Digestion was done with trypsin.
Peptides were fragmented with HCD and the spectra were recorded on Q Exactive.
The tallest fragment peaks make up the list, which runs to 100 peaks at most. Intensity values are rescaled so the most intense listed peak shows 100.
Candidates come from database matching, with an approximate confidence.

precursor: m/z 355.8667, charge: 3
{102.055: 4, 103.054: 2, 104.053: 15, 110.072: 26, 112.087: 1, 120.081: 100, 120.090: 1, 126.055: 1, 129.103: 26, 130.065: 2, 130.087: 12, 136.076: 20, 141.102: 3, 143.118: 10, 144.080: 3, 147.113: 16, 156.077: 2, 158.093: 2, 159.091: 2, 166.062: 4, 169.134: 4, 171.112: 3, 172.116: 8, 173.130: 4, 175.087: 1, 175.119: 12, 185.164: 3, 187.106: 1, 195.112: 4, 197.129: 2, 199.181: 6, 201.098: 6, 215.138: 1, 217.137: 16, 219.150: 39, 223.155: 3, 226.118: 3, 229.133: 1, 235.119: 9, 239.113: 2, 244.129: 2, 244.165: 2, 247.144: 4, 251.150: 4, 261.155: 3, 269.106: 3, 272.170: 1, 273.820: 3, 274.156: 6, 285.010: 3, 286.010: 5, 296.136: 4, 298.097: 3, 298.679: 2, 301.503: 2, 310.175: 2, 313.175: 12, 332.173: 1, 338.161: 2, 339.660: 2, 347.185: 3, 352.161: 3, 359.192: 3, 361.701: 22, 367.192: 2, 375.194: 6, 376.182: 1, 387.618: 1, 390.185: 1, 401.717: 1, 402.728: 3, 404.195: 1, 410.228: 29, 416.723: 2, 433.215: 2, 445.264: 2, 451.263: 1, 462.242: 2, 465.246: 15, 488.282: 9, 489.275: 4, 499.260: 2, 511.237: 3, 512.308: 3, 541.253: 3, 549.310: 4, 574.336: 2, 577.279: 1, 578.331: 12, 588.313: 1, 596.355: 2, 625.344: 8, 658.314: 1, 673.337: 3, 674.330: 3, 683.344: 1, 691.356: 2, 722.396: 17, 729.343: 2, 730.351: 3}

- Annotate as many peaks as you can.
  147.113: y1 +K; 261.155: y2 +N; 488.282: y4 +LN; 625.344: y5 +H; 313.175: y5++; 722.396: y6 +P; 361.701: y6++; 410.228: y7++ +P; 273.820: y7+++; 247.144: b2 +FV; 129.103: y1-H2O; 130.087: y1-NH3; 244.129: y2-NH3; 401.717: y7-NH3++; 229.133: b2-H2O; 219.150: a2; 169.134: int. VP-CO; 195.112: int. PP; 197.129: int. VP; 223.155: int. HL-CO; 235.119: int. PH; 251.150: int. HL; 332.173: int. PPH; 110.072: immonium H; 120.081: immonium F

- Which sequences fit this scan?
  1. FVPPHLNNK (confidence 99%)